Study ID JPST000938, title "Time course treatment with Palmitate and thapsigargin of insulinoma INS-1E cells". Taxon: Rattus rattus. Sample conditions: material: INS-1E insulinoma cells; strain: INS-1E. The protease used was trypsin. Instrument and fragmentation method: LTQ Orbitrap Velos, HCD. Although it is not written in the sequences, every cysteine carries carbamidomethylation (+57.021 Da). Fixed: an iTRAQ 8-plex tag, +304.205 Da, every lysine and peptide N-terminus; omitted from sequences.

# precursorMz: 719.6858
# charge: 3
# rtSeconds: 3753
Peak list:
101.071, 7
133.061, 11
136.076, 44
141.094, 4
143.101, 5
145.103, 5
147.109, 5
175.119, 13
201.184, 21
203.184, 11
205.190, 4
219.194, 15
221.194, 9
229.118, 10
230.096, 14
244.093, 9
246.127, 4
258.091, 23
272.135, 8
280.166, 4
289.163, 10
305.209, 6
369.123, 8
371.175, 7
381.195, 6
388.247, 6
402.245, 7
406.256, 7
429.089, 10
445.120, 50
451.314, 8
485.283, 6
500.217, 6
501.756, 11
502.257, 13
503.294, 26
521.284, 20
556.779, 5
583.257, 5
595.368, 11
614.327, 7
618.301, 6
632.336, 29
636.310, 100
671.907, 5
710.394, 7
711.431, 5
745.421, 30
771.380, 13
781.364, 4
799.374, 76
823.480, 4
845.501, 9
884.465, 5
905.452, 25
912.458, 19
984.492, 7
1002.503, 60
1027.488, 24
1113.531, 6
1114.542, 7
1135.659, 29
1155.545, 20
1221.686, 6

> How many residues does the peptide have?
Residues: 15.

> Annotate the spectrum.
y1 +R: 175.119
y2 +N: 289.163
y3 +I: 402.245
y4 +T: 503.294
y5 +E: 632.336
y6 +L: 745.421
y7 +C: 905.452
y8 +P: 1002.503
y8^2: 501.756
b1 +T: 406.256
b2 +D: 521.284
b3 +D: 636.310
b4 +Y: 799.374
b5 +L: 912.458
b6 +D: 1027.488
b7 +Q: 1155.545
y2-NH3: 272.135
y4-H2O: 485.283
y5-H2O: 614.327
y8-H2O: 984.492
y9-NH3: 1113.531
y9-H2O^2: 556.779
b3-H2O: 618.301
b4-H2O: 781.364
a4: 771.380
a5: 884.465
internal LD: 229.118
internal PC-CO: 230.096
internal DQ: 244.093
internal PC: 258.091
internal PCL: 371.175
internal PCLE: 500.217
imm Q: 101.071
imm Y: 136.076
cleaved tag: 305.209
y8^2 iso1: 502.257
y9-NH3 iso1: 1114.542

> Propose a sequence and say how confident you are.
TDDYLDQPCLETINR
Probability: 0.99

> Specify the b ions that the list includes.
b1, b2, b3, b4, b5, b6 and b7.